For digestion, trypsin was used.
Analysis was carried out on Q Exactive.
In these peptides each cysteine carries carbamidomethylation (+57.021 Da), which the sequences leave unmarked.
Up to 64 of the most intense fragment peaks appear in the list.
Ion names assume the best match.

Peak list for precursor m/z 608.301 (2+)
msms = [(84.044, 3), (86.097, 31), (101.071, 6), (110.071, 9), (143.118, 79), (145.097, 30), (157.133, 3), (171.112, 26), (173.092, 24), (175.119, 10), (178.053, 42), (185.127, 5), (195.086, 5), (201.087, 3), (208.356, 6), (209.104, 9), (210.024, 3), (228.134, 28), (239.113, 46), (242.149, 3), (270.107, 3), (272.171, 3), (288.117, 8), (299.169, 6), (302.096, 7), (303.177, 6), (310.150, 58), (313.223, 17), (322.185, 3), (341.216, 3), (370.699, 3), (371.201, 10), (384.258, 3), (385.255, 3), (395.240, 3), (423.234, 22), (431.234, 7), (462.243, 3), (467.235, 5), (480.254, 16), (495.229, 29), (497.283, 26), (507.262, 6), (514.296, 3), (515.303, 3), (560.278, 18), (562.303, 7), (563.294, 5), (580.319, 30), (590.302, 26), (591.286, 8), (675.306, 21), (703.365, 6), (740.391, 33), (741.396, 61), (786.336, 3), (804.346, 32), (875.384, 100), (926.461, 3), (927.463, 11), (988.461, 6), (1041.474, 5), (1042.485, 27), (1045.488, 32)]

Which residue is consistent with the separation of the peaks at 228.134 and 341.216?
It works out to 113.082, which fits leucine or isoleucine (L/I) (residue mass 113.084).

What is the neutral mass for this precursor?
1214.587 Da, which is the difference m/z − 1.00728 multiplied by 2.

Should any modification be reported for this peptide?
No.

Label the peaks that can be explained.
imm. E-H2O (84.04), imm. L/I (86.10), imm. Q (101.07), a2 (143.12), b2 (171.11), y1 (175.12), b3 (228.13), int(GIA) (242.15), y2 (303.18), a4 (313.22), b4 (341.22), y3 (431.23), y4 (560.28), y5 (675.31), y6-H2O (786.34), y6 (804.35), y7 (875.38), y8 (988.46), b10 (1041.47), y9 (1045.49)

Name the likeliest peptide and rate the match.
- GIGIAEDEQQR [99%]
Probable co-eluting peptide: TADGEPEELPR (2+), giving b2 (173.09), y2 (272.17), b3 (288.12), y3 (385.26), y4 (514.30), y6 (740.39), y8 (926.46)